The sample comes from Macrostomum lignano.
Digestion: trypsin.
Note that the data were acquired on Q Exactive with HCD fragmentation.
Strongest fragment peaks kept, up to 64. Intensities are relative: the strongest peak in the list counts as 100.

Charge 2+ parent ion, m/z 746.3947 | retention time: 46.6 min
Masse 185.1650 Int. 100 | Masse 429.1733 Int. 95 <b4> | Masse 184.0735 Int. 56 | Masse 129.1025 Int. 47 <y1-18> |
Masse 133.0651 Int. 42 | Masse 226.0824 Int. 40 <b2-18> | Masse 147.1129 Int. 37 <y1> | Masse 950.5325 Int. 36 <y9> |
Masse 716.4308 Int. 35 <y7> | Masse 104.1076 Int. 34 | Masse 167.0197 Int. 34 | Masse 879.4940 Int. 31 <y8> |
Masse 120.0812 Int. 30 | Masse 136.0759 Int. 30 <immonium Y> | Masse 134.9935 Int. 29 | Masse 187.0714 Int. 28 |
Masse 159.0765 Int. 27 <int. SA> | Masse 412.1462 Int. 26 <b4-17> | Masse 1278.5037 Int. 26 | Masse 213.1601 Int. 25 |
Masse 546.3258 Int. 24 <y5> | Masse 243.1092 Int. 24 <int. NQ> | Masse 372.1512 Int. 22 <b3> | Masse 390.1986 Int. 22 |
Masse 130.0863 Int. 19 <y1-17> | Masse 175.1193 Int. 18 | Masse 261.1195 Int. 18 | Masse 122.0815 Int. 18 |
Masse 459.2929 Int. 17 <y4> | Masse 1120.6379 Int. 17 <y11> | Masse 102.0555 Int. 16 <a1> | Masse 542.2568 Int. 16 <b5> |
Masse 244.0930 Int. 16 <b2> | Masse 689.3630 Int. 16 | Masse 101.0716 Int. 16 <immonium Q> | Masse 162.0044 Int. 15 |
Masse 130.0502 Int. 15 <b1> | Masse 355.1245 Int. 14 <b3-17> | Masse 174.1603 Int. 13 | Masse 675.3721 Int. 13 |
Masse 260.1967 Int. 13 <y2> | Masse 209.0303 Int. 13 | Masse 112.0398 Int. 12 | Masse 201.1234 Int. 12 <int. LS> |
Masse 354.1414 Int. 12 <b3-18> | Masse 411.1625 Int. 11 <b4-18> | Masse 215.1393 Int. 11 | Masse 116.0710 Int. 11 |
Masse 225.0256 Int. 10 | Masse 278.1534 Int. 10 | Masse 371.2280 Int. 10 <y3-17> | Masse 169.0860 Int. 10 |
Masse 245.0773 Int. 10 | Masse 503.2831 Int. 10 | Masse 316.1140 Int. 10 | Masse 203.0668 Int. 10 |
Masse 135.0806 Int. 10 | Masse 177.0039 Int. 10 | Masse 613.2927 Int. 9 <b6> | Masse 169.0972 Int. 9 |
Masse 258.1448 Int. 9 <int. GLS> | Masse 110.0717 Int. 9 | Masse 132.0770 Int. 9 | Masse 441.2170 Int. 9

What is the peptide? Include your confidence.
[+42.0106]-SNQGLAYGLSAQIK
Match confidence: confident